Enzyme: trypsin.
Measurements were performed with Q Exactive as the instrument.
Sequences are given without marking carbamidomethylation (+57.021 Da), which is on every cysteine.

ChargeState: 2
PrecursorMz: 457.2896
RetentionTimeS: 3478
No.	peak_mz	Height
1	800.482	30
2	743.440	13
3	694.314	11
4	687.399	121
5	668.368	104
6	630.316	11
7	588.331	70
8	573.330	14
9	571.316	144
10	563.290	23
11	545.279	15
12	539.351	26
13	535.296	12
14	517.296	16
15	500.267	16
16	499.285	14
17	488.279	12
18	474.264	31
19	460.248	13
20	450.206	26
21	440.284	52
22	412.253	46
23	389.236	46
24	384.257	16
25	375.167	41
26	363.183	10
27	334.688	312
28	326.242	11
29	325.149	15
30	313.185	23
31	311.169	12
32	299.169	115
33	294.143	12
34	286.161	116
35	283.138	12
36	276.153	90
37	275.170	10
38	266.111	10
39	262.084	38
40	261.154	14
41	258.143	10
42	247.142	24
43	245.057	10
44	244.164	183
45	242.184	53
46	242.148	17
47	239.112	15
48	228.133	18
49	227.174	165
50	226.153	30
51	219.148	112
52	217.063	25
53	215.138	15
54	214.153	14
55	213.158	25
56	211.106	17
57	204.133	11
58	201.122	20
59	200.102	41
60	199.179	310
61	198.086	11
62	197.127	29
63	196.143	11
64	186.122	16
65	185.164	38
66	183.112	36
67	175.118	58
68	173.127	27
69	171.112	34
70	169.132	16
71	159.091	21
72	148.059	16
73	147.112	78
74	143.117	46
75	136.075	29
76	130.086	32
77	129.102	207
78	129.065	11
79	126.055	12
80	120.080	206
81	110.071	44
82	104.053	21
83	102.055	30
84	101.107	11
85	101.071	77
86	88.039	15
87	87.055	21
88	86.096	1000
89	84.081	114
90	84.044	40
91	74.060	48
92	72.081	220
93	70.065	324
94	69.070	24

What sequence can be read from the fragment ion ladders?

Precursor neutral mass is 912.565 Da (m/z 457.2896, charge state 2+).

From the C-terminus, the y series, with water plus one proton (19.018) as its origin:
y1 148.059: +129.041 = E
y2 276.153: +128.094 = K
y3 389.236: +113.083 = L/I
y4 517.296: +128.060 = Q
y5 588.331: +71.035 = A
y6 687.399: +99.068 = V
y7 800.482: +113.083 = L/I
Mass difference, last y ion to MH+: 113.09 = L/I

b series, N-terminal residue first, counted from a proton (1.007):
b2 227.174: +226.167 = a gap consistent with L/I + L/I
b3 326.242: +99.068 = V

With a calculated mass of 912.564 Da, ILVAQLKE is the matched peptide. The ladders do not distinguish L from I.

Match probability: 0.99
Explained peaks: V immonium 72.081, E-H2O immonium 84.044, K-NH3 immonium 84.081, L/I immonium 86.096, Q immonium 101.071, K immonium 101.107, E immonium 102.055, int(VA-CO) 143.117, y1 148.059, int(VA) 171.112, int(LV-CO) 185.164, a2 199.179, int(AQ) 200.102, int(LV) 213.158, int(QL-CO) 214.153, b2 227.174, int(QL) 242.148, int(LK) 242.184, y2-H2O 258.143, y2 276.153, int(VAQ) 299.169, int(AQL) 313.185, b3 326.242, y3 389.236, int(LVAQ) 412.253, y4-H2O 499.285, y4-NH3 500.267, y4 517.296, y5 588.331, y6 687.399, y7 800.482